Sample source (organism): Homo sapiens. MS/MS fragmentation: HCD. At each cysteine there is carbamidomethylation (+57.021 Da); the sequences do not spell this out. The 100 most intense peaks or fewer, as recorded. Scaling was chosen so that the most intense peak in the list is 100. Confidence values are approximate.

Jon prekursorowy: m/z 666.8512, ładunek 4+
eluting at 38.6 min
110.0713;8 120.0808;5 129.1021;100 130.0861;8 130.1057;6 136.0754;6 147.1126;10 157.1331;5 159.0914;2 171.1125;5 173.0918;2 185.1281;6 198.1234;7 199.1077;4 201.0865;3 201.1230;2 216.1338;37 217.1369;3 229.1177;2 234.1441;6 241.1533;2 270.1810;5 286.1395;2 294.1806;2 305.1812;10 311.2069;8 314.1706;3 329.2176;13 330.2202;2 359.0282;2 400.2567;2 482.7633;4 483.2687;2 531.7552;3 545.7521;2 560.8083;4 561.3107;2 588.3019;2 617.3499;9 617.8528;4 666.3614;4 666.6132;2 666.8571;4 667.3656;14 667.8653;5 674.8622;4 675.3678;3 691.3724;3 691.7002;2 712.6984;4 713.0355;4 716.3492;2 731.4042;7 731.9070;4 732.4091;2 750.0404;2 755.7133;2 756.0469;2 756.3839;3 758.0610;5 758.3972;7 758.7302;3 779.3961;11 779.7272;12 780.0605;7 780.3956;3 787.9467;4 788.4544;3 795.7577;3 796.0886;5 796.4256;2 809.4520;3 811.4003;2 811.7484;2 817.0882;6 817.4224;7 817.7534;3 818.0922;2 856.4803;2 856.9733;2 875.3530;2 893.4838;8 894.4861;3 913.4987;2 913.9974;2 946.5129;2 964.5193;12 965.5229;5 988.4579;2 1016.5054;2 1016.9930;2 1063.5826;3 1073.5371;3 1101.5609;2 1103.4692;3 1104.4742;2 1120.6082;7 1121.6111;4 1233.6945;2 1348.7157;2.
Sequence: SKIAEYM[Oxidation]NHLIDIGVAGFRIDASK
Estimated confidence: 50%
Could also be: SKIAEYM[Oxidation]NHLIDIGVAGFRLDASK (50%)
Measured neutral mass: 2663.376 Da
Fragment annotation, assuming the first:
m/z 147.1126: y1
m/z 234.1441: y2
m/z 305.1812: y3
m/z 893.4838: y8
m/z 964.5193: y9
m/z 482.7633: y9^2+
m/z 1063.5826: y10
m/z 1120.6082: y11
m/z 560.8083: y11^2+
m/z 1233.6945: y12
m/z 617.3499: y12^2+
m/z 1348.7157: y13
m/z 674.8622: y13^2+
m/z 731.4042: y14^2+
m/z 787.9467: y15^2+
m/z 856.4803: y16^2+
m/z 913.4987: y17^2+
m/z 712.6984: y19^3+
m/z 755.7133: y20^3+
m/z 779.3961: y21^3+
m/z 817.0882: y22^3+
m/z 216.1338: b2
m/z 329.2176: b3
m/z 400.2567: b4
m/z 545.7521: b9^2+
m/z 716.3492: b12^2+
m/z 129.1021: y1-18
m/z 130.0861: y1-17
m/z 946.5129: y9-18
m/z 198.1234: b2-18
m/z 199.1077: b2-17
m/z 311.2069: b3-18
m/z 157.1331: int. IA-28
m/z 171.1125: int. IG
m/z 173.0918: int. AE-28
m/z 185.1281: int. IA
m/z 201.0865: int. AE
m/z 201.1230: int. ID-28
m/z 229.1177: int. ID
m/z 270.1810: int. IGV
m/z 286.1395: int. DIG
m/z 314.1706: int. IAE
m/z 110.0713: immonium H
m/z 120.0808: immonium F
m/z 136.0754: immonium Y
m/z 130.1057: y1-18 isotope
m/z 217.1369: b2 isotope
m/z 330.2202: b3 isotope
m/z 483.2687: y9^2+ isotope
m/z 561.3107: y11^2+ isotope
m/z 617.8528: y12^2+ isotope
m/z 675.3678: y13^2+ isotope
m/z 713.0355: y19^3+ isotope
m/z 731.9070: y14^2+ isotope
m/z 732.4091: y14^2+ 2nd isotope
m/z 756.0469: y20^3+ isotope
m/z 756.3839: y20^3+ 2nd isotope
m/z 779.7272: y21^3+ isotope
m/z 780.0605: y21^3+ 2nd isotope
m/z 780.3956: y21^3+ 3rd isotope
m/z 788.4544: y15^2+ isotope
m/z 817.4224: y22^3+ isotope
m/z 817.7534: y22^3+ 2nd isotope
m/z 818.0922: y22^3+ 3rd isotope
m/z 894.4861: y8 isotope
m/z 913.9974: y17^2+ isotope
m/z 965.5229: y9 isotope
m/z 1121.6111: y11 isotope